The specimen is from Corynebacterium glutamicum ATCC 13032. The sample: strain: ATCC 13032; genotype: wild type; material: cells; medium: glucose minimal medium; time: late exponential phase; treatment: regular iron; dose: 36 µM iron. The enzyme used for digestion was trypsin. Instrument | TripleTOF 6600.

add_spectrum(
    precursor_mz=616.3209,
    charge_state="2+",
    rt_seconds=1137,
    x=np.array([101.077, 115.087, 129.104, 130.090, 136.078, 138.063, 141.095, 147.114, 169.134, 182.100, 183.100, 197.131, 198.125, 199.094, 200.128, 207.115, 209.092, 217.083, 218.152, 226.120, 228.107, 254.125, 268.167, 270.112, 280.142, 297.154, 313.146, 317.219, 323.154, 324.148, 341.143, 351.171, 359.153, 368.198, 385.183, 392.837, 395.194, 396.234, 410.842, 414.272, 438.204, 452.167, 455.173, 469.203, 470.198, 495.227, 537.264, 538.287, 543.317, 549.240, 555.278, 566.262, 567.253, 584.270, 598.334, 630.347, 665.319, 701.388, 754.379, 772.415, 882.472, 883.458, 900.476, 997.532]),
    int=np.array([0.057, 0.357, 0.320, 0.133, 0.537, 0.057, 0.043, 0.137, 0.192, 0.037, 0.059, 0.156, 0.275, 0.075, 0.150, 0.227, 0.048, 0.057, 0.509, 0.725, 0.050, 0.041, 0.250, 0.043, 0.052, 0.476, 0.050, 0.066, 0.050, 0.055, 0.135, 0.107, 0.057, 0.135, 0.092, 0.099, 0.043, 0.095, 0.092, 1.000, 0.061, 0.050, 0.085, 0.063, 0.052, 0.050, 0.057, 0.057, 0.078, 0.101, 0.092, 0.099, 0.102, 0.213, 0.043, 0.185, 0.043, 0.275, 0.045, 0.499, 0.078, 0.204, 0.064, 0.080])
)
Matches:
1. YAPQAASEPVAK 0.99
Mods: none
Monoisotopic mass: 1230.6245 Da
Precursor error: +2.3 ppm
Intensity explained: 62%
Protein match: Large ribosomal subunit protein uL22 (rplV, Q8NT02)
Position in protein: 43-54
Species: Corynebacterium glutamicum
Measured neutral mass: 1230.627 Da
Fragment assignments: 147.11 -> y1, 218.15 -> y2, 317.22 -> y3, 414.27 -> y4, 543.32 -> y5, 630.35 -> y6, 701.39 -> y7, 772.42 -> y8, 900.48 -> y9, 997.53 -> y10, 129.10 -> y1-18, 882.47 -> y9-18, 883.46 -> y9-17, 207.12 -> a2, 169.13 -> int(PV-28), 197.13 -> int(PV), 198.13 -> int(PQ-28), 217.08 -> int(SE), 226.12 -> int(PQ), 268.17 -> int(PVA), 584.27 -> int(PQAASE), 136.08 -> Imm-Y